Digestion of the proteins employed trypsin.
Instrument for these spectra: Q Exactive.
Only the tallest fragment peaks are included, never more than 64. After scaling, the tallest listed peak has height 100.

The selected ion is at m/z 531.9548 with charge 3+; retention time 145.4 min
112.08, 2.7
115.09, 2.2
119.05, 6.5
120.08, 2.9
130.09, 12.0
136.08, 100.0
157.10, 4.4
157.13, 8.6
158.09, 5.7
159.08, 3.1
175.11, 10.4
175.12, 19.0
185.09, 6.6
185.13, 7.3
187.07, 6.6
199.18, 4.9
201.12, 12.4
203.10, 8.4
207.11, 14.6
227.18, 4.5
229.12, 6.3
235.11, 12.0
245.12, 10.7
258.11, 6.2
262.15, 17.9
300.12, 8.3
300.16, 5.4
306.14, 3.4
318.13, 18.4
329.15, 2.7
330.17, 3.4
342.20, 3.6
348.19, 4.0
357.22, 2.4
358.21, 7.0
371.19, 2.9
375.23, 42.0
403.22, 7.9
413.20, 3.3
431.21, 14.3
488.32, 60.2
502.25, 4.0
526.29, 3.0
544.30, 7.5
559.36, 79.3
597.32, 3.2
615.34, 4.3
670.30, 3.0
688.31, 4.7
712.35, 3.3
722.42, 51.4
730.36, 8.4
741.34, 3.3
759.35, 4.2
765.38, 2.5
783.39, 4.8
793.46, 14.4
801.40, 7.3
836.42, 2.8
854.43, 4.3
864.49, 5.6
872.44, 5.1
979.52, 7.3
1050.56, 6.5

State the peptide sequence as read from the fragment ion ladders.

The neutral mass is 1592.843 Da for the 3+ precursor at m/z 531.9548.

Series: y; read from: C-terminus; start: water plus a proton (19.018):
y1 175.12: +156.10 = R
y2 262.15: +87.03 = S
y3 375.23: +113.08 = L/I
y4 488.32: +113.09 = L/I
y5 559.36: +71.04 = A
y6 722.42: +163.06 = Y
y7 793.46: +71.04 = A
y8 864.49: +71.03 = A
y9 979.52: +115.03 = D
y10 1050.56: +71.04 = A
The last y ion falls 543.29 short of MH+, which corresponds to residues not identified by this step

From a start of one proton (1.007), the b ions read from the N-terminal end:
b2 203.10: +202.09 = a gap that could be A + M, or T + T
b3 318.13: +115.03 = D
b4 431.21: +113.08 = L/I
b5 544.30: +113.09 = L/I
b6 615.34: +71.04 = A
b7 730.36: +115.02 = D
b8 801.40: +71.04 = A
b9 872.44: +71.04 = A

The steps fix [202.09]DLLADAAYALLSR, where a mass stands for residues that they leave open. Leu and Ile weigh the same, so both are written L.

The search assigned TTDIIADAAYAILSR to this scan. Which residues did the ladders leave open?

TT weighs 202.095, for the gap of 202.09.
The peptide's calculated mass is 1592.841 Da.

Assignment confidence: 0.99
Fragment annotation: y1 (175.12) | y2 (262.15) | y3 (375.23) | y4 (488.32) | y5 (559.36) | y6 (722.42) | y7 (793.46) | y8 (864.49) | y9 (979.52) | y10 (1050.56) | b2 (203.10) | b3 (318.13) | b4 (431.21) | b5 (544.30) | b6 (615.34) | b7 (730.36) | b8 (801.40) | b9 (872.44) | y1-NH3 (158.09) | y2-NH3 (245.12) | y3-H2O (357.22) | y3-NH3 (358.21) | b2-H2O (185.09) | b3-H2O (300.12) | b4-H2O (413.20) | b6-H2O (597.32) | b7-H2O (712.35) | b8-H2O (783.39) | b9-H2O (854.43) | a2 (175.11) | a4 (403.22) | int. IA-CO (157.13) | int. AD-CO (159.08) | int. IA (185.13) | int. AD (187.07) | int. II-CO (199.18) | int. LS (201.12) | int. AY-CO (207.11) | int. II (227.18) | int. DI (229.12) | int. AY (235.11) | int. ADA (258.11) | int. IAD (300.16) | int. AAY (306.14) | int. ADAA (329.15) | int. TDI (330.17) | int. DII (342.20) | int. YAI (348.19) | int. IADA (371.19) | immonium Y (136.08)